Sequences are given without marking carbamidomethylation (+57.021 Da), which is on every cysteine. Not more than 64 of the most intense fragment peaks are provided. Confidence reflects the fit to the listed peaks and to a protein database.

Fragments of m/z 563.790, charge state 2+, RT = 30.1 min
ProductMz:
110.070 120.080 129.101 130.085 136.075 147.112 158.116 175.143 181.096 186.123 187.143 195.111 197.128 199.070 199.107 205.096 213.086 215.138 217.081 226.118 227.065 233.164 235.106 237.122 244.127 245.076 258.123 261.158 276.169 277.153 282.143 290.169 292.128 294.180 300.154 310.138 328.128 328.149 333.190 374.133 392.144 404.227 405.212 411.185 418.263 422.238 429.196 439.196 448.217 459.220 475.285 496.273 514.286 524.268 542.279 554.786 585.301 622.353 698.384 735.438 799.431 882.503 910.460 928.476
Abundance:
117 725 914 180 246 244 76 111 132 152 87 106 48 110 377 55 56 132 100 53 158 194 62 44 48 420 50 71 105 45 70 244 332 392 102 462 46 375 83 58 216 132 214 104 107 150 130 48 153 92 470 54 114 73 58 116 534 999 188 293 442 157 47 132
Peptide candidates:
1) EDFIFGK(me2)DK, 80%
2) something else, 20%
Peak annotations: 120.080 Imm-F; 129.101 y1-H2O; 130.085 y1-NH3; 147.112 y1; 217.081 a2; 227.065 b2-H2O; 244.127 y2-H2O; 245.076 b2; 374.133 b3-H2O; 392.144 b3; 418.263 y3; 475.285 y4; 554.786 prec-H2O²⁺; 622.353 y5; 735.438 y6; 882.503 y7

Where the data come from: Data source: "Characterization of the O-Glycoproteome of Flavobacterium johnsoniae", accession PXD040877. The sample was obtained from Flavobacterium johnsoniae UW101. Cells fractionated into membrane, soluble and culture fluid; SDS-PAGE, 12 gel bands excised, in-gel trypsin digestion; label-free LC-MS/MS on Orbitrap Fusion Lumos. Sample conditions: strain: UW101; material: soluble fraction; extract: SDS-PAGE gel bands, trypsin digest. Proteolysis: trypsin. The measurements were made on Orbitrap Fusion Lumos.